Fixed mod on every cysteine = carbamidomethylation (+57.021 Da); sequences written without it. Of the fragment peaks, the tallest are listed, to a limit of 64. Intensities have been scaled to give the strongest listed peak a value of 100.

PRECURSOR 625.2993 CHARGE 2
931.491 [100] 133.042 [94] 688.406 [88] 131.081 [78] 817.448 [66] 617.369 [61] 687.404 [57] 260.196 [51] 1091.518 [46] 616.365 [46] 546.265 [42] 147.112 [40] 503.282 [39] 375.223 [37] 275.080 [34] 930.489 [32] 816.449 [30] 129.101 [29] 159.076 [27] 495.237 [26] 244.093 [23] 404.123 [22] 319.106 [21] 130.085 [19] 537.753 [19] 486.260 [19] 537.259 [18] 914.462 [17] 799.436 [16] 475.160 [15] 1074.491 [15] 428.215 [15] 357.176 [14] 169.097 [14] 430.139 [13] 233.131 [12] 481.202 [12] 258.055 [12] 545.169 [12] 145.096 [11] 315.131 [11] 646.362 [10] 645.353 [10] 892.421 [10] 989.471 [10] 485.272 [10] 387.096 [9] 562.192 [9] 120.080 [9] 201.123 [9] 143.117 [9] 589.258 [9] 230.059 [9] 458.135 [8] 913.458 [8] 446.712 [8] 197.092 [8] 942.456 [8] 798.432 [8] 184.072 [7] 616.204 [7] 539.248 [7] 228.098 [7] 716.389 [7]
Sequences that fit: unknown
Precursor neutral mass: 1248.584 Da

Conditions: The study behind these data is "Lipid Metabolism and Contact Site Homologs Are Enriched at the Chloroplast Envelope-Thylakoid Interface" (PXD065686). The biological material was derived from Lathyrus oleraceus. Experimental condition: material: chloroplast membrane fraction; extract: sucrose gradient membrane fraction, in-gel tryptic digest. Proteins were subjected to digestion with trypsin. The instrument was Orbitrap Eclipse.